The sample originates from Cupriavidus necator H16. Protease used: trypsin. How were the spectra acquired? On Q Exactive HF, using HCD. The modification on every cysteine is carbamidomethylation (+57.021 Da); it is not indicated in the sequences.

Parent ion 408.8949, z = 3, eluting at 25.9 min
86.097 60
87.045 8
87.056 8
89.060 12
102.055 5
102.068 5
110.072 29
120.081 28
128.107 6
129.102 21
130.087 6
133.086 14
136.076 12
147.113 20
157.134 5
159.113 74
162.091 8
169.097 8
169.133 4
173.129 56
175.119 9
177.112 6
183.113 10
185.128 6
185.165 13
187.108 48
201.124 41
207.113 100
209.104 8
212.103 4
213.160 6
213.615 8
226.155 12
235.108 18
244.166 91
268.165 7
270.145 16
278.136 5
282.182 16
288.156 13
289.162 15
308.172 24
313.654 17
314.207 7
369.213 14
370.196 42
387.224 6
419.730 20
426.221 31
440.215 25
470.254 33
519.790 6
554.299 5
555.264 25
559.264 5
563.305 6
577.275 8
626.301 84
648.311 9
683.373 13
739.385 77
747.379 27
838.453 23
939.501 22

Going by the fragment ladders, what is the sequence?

The precursor at m/z 408.8949, charge 3+, has a neutral mass of 1223.663 Da.

Here is the y series, read from the C-terminus and starting from water plus a proton (19.018):
y1 175.119: +156.101 = R
y(n) 289.162: +114.043 = possibly N, or G + G
y(n) 426.221: +137.059 = H
y(n) 555.264: +129.043 = E
y(n) 626.301: +71.037 = A
y(n) 739.385: +113.084 = L/I
y(n) 838.453: +99.068 = V
y(n) 939.501: +101.048 = T
Remaining mass between the last y ion and MH+: 285.17 = a gap, left open

b series, N-terminal residue first, counted from a proton (1.007):
b2 187.108: +186.101 = a gap (could be S + V, in either order)
b4 387.224: +200.116 = a gap (could be L/I + S, or T + V, in either order)

Joining the ladders at b 187.108 and y 939.501: 99.07 = V

Combined: {186.101}VTVLAEH{114.043}R. These steps give only the mass of each gap. Mass does not tell L from I, so L stands for either.

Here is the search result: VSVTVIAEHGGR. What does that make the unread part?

VS weighs 186.100, for the gap of 186.101.
GG weighs 114.043, for the gap of 114.043.
The whole peptide comes to 1223.662 Da, against 1223.663 measured.

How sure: near certain, 99%
Peak identities: y1 +R = 175.119 | y3 +GG = 289.162 | y4 +H = 426.221 | y4^2 = 213.615 | y5 +E = 555.264 | y5^2 = 278.136 | y6 +A = 626.301 | y6^2 = 313.654 | y7 +I = 739.385 | y7^2 = 370.196 | y8 +V = 838.453 | y8^2 = 419.730 | y9 +T = 939.501 | y9^2 = 470.254 | y10^2 +V = 519.790 | y11^2 +S = 563.305 | b2 +VS = 187.108 | b4 +VT = 387.224 | y11-H2O^2 = 554.299 | b2-H2O = 169.097 | b3-H2O = 268.165 | b4-H2O = 369.213 | a2 = 159.113 | int IA-CO = 157.134 | int VT-CO = 173.129 | int VT-H2O = 183.113 | int IA = 185.128 | int VI-CO = 185.165 | int VT = 201.124 | int VI = 213.160 | int SVT-H2O = 270.145 | int SVT = 288.156 | int TVI = 314.207 | immonium L/I = 86.097 | immonium E = 102.055 | immonium H = 110.072